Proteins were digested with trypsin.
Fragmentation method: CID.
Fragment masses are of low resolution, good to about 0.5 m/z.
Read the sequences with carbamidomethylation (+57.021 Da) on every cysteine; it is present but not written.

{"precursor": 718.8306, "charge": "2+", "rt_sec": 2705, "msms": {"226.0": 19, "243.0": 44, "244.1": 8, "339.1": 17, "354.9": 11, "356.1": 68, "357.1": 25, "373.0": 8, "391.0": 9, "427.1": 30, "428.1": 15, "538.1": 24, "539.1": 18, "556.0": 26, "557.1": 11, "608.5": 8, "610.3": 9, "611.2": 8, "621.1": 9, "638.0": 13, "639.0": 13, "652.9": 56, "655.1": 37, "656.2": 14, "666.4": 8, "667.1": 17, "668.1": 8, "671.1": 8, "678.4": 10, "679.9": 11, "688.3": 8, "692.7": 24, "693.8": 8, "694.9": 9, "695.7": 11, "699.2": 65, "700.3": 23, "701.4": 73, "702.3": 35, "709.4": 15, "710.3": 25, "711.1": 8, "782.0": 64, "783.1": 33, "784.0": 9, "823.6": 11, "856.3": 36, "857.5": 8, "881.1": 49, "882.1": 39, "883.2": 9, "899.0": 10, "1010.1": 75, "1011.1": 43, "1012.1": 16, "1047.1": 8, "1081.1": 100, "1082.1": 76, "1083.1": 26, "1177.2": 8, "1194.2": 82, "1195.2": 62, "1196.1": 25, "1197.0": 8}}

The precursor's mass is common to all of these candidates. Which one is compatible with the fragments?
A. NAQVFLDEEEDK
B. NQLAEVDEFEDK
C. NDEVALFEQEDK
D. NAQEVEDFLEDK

Option B: NQLAEVDEFEDK. Matched b and y ions per candidate: 1 for A, 14 for B, 1 for C and 2 for D.

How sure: 0.99
Fragment matches:
  1081.1 y9+
  1194.2 y10+
  1082.1 y9+ isotope
  1010.1 y8+
  356.1 b3+
  782.0 y6+
  1195.2 y10+ isotope
  881.1 y7+
  243.0 b2+
  1011.1 y8+ isotope
  655.1 b6+
  783.1 y6+ isotope
  427.1 b4+
  556.0 b5+
  538.1 y4+ or b5-H2O+
  226.0 b2-NH3+
  667.1 y5+
  339.1 b3-NH3+
  656.2 b6+ isotope
  638.0 b6-NH3+
  557.1 b5+ isotope
  899.0 b8+
  391.0 y3+
  1177.2 y10-NH3+
  668.1 y5+ isotope
  373.0 y3-H2O+